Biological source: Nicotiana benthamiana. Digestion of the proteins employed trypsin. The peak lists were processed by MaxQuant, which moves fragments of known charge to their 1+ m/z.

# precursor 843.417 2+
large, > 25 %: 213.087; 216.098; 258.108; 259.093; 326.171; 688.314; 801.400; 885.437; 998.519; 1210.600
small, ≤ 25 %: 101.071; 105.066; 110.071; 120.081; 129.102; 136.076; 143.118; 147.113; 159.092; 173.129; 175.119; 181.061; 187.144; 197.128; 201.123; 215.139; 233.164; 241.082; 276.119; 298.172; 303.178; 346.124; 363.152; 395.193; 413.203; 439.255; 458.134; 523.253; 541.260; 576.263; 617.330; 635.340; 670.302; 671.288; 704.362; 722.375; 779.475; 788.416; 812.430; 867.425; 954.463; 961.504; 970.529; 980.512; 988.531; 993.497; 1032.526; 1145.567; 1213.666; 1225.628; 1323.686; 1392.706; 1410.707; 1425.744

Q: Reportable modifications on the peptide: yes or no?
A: No.

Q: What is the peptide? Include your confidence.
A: KYETLSYLPDLSQE (high)

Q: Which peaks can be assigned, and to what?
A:
b8: 998.519
y6: 688.314
b10: 1210.600
b7: 885.437
internal-SQ: 216.098
internal-PD: 213.087
y2-H2O: 258.108
internal-LPD: 326.171
y2-NH3: 259.093
y7: 801.400
b11: 1323.686
y2: 276.119
b8-H2O: 980.512
b5: 635.340
imm. Y: 136.076
y3-NH3: 346.124
y3: 363.152
imm. Q: 101.071
y6-NH3: 671.288
a8: 970.529
internal-PDLS: 413.203
internal-PDLSQ: 541.260
b7-H2O: 867.425
b6: 722.375
internal-LS: 201.123
b12: 1410.707
b12-H2O: 1392.706
internal-TL: 215.139
b5-H2O: 617.330
y6-H2O: 670.302
internal-LPDL: 439.255
internal-TL-H2O: 197.128
b6-H2O: 704.362
internal-TL-CO: 187.144
internal-LS-CO: 173.129

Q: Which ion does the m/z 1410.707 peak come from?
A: Ion b12 is the peak at m/z 1410.707: the first 12 residues (KYETLSYLPDLS), charge 1+.

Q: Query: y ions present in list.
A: y2, y3, y6 and y7.

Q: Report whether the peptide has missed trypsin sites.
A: 1 altogether: after K1.